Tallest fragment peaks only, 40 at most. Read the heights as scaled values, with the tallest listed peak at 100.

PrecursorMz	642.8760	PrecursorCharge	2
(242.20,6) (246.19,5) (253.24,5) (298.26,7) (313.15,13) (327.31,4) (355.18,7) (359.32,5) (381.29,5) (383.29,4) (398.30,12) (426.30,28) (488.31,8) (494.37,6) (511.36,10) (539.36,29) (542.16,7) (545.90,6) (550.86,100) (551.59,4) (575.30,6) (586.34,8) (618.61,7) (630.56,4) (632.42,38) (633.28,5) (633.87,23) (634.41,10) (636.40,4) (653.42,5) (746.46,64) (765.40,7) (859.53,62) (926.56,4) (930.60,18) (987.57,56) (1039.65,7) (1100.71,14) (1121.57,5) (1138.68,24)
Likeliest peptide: LALGALNGSELVK (confidence 99%)
Elemental formula: C57H101N15O18; Theoretical neutral mass: 1283.7449 Da; Share of listed intensity explained: 88%; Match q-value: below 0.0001; Residues the ladder does not order: none
Matched peaks:
(242.20,6) [?] (246.19,5) [y2] (253.24,5) [?] (298.26,7) [b3] (313.15,13) [?] (327.31,4) [a4] (355.18,7) [b4] (359.32,5) [y3] (381.29,5) [?] (383.29,4) [?] (398.30,12) [a5] (426.30,28) [b5] (488.31,8) [y4] (494.37,6) [y10++] (511.36,10) [a6] (539.36,29) [b6] (542.16,7) [?] (545.90,6) [?] (550.86,100) [y11++] (551.59,4) [?] (575.30,6) [y5] (586.34,8) [y12++] (618.61,7) [?] (630.56,4) [?] (632.42,38) [y6] (633.28,5) [y6 M+1] (633.87,23) [parent-H2O++] (634.41,10) [?] (636.40,4) [b7-NH3] (653.42,5) [b7] (746.46,64) [y7] (765.40,7) [?] (859.53,62) [y8] (926.56,4) [b10] (930.60,18) [y9] (987.57,56) [y10] (1039.65,7) [b11] (1100.71,14) [y11] (1121.57,5) [b12-NH3] (1138.68,24) [b12]

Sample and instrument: Organism(s): Prymnesium parvum. Experimental condition: strain: 12B1; material: lyophilized cell pellet; extract: tryptic peptides (urea/SDS lysate). Enzyme: trypsin. The fragmentation method was CID, and the measurements were made on Orbitrap Fusion. The fragment scans are low resolution (about ±0.5 m/z).